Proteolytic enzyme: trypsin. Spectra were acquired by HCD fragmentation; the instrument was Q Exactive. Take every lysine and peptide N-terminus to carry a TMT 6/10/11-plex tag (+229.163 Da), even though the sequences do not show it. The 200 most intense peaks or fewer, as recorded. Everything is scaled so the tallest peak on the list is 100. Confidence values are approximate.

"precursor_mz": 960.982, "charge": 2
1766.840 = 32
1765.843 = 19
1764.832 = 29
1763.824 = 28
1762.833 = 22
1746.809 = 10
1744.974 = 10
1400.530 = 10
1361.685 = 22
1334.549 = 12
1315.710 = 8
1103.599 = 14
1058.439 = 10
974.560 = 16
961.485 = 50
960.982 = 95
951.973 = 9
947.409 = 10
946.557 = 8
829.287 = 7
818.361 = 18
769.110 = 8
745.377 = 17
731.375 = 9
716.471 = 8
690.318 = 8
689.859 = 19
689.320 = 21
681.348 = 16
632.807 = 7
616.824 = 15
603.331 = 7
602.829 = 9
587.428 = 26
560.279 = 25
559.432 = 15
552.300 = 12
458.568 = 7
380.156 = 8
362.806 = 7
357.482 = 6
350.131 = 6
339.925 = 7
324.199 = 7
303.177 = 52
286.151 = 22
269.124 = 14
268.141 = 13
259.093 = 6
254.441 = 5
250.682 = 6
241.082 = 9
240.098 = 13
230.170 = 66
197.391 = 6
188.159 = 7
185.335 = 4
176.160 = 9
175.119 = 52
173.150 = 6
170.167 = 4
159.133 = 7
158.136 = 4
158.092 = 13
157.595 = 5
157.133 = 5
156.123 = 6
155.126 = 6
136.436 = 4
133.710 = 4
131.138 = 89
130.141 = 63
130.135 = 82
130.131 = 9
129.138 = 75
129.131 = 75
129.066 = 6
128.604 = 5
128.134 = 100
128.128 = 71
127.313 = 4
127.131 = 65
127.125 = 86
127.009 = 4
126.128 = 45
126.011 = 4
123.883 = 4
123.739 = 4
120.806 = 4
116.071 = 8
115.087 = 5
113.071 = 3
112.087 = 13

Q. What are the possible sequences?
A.
1) KEEEEEEQEQR - 99%

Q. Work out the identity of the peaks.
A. R-NH3 immonium at 112.087; reporter ion at 126.128; reporter ion at 127.125; reporter ion at 127.131; reporter ion at 128.128; reporter ion at 128.134; reporter ion at 129.131; reporter ion at 129.138; reporter ion at 130.131; reporter ion at 130.135; reporter ion at 130.141; reporter ion at 131.138; y1-NH3 at 158.092; y1 at 175.119; cleaved tag at 230.170; internal EE-H2O at 241.082; internal EE at 259.093; y2-NH3 at 286.151; y2 at 303.177; b5++ at 552.300; a1 at 559.432; y4 at 560.279; b1 at 587.428; b6++ at 616.824; b7++ at 681.348; y5 at 689.320; y5 isotope at 690.318; b2 at 716.471; b8++ at 745.377; y6 at 818.361; a4 at 946.557; y7 at 947.409; prec-H2O++ at 951.973; prec++ at 960.982; prec++ isotope at 961.485; b4 at 974.560; y8-H2O at 1058.439; b5 at 1103.599; y10 at 1334.549; b7 at 1361.685

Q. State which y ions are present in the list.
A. y1, y2, y4, y5, y6, y7 and y10.

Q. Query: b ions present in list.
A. b1, b2, b4, b5, b6, b7 and b8.